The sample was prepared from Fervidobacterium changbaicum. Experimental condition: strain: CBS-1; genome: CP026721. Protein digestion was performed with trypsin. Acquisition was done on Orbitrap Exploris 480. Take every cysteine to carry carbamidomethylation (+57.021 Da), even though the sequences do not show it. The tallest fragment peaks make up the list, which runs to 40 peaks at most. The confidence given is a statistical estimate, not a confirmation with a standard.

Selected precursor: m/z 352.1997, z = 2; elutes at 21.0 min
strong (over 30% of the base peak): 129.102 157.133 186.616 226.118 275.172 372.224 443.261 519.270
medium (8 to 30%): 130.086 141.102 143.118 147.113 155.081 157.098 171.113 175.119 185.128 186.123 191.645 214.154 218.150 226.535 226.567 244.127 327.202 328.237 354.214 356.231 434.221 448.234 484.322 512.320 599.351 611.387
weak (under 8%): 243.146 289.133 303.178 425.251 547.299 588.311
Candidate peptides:
1) AIAAAMR (confidence 0.95)
Mods: none
Calculated mass: 702.3847 Da
Bond coverage: 4 of 6
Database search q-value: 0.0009
Order not fixed by the main ion series: A1-I2, A5-M6
Identified fragments: 157.133 a2; 175.119 y1; 185.128 b2; 289.133 y2-NH3; 327.202 b4; 448.234 y4; 519.270 y5